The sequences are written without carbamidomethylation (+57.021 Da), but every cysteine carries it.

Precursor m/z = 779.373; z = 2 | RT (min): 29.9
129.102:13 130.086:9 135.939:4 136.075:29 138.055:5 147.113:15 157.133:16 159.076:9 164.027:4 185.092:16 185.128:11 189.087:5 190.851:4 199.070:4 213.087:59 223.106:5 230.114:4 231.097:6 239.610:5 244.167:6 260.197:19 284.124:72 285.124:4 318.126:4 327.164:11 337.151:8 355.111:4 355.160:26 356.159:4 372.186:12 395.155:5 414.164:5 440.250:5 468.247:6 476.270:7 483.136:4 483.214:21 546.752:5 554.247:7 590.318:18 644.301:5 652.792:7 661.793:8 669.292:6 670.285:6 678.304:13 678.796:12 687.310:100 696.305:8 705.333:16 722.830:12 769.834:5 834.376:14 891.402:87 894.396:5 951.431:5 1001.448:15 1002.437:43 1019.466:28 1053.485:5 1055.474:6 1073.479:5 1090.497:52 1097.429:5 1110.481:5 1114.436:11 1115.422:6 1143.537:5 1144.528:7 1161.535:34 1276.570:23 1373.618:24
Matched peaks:
- 147.11: y1
- 260.20: y2
- 476.27: y4
- 590.32: y5
- 705.33: y6
- 834.38: y7
- 891.40: y8
- 1019.47: y9
- 1090.50: y10
- 1161.54: y11
- 1276.57: y12
- 1373.62: y13
- 687.31: y13++
- 722.83: y14++
- 185.13: b2
- 468.25: b5
- 129.10: y1-H2O
- 130.09: y1-NH3
- 1001.45: y9-H2O
- 1002.44: y9-NH3
- 1073.48: y10-NH3
- 1143.54: y11-H2O
- 678.30: y13-H2O++
- 678.80: y13-NH3++
- 157.13: a2
- 440.25: a5
- 185.09: int. PD-CO
- 213.09: int. PD
- 284.12: int. APD
- 355.16: int. APDA
Hits: {"LAPDAAQGEDNSEIK": "99%"}
Theoretical neutral mass: 1556.7318 Da; Explained intensity: 73%; Bonds covered: 13 of 14; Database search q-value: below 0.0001; Protein match: Bridging integrator 2 (BIN2, Q9UBW5); Position in protein: 299-313; Protein's organism: Homo sapiens; Observed mass: 1556.731 Da; Specificity: one end was not made by the enzyme

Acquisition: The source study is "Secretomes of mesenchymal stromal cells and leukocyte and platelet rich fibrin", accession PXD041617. Sample source (organism): Homo sapiens. Sample conditions: material: L-PRF conditioned medium; extract: conditioned medium, 3 kDa ultrafiltration. Enzyme used for proteolysis: trypsin. The peptide ions were fragmented by HCD; the mass spectrometer was LTQ Orbitrap Elite.